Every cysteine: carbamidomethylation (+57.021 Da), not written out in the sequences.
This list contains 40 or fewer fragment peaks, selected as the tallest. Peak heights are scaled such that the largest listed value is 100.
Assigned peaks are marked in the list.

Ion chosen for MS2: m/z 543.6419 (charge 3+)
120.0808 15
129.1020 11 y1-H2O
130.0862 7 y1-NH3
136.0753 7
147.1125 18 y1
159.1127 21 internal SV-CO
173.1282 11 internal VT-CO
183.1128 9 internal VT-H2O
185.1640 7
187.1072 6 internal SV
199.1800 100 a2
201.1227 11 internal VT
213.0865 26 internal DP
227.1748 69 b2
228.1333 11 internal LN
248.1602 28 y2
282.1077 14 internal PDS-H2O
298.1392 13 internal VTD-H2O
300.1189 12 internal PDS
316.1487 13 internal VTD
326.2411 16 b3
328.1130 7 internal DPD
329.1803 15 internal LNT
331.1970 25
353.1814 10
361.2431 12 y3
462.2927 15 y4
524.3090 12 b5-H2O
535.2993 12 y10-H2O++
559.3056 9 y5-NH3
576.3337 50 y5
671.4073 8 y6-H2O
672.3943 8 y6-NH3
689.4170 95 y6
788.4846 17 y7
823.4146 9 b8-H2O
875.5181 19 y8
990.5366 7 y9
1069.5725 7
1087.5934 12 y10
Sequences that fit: {"LIVTDPDSVLNTLTK": "99%"}
Elemental formula: C72H125N17O25
Theoretical neutral mass: 1627.9033 Da
Precursor error: +0.4 ppm
Share of listed intensity explained: 91%
Backbone bonds with an ion: 12 of 14
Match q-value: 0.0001
Protein: S1 motif domain-containing protein (AXG93_3384s1210, A0A176WEU9)
Taxon: Marchantia polymorpha
Neutral mass: 1627.904 Da
Order not fixed by the main ion series: T4-D5

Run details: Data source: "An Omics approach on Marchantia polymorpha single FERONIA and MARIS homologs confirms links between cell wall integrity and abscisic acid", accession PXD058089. Sample from Marchantia polymorpha. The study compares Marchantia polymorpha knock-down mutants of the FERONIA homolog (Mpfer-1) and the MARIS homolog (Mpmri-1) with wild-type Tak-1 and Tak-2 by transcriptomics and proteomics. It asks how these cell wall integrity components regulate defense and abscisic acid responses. Proteolytic enzyme: trypsin. Instrument = Q Exactive Plus; fragmentation = HCD.